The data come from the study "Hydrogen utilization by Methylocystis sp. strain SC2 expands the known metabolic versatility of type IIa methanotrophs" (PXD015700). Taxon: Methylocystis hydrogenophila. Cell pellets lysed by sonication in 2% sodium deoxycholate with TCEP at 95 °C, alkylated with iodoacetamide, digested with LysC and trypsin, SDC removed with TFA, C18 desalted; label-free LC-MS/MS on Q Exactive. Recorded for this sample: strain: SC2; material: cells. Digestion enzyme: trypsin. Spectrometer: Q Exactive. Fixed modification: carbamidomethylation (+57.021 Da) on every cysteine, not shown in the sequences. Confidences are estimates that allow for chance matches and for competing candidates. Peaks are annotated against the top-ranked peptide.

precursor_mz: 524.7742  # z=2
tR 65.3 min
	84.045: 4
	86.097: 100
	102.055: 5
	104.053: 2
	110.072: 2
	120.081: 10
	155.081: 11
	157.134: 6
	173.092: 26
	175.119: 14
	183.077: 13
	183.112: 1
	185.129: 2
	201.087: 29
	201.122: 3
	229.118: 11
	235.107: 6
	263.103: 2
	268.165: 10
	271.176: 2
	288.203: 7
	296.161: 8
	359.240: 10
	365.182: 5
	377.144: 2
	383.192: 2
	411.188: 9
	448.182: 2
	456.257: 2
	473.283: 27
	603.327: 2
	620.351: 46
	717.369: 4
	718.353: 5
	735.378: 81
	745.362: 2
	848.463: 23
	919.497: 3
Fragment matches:
84.045: Imm-E-18
86.097: Imm-L/I
102.055: a1
120.081: Imm-F
157.134: internal-AI-28
173.092: a2
175.119: y1
183.077: b2-18
185.129: internal-AI
201.087: b2
201.122: internal-ID-28
229.118: internal-ID
235.107: internal-DF-28
263.103: internal-DF
271.176: y2-17
288.203: y2
296.161: b3-18
359.240: y3
377.144: internal-DFN
411.188: b4-18
448.182: internal-DFNA
456.257: y4-17
473.283: y4
603.327: y5-17
620.351: y5
717.369: y6-18
718.353: y6-17
735.378: y6
848.463: y7
919.497: y8
Candidate: EAIDFNALR (99%)
Modified residues: none; Chemical formula: C46H73N13O15; Theoretical neutral mass: 1047.5349 Da; Mass error: -1.0 ppm; Share of listed intensity explained: 93%; Bonds covered: 8 of 8; Residues whose order the peaks leave open: none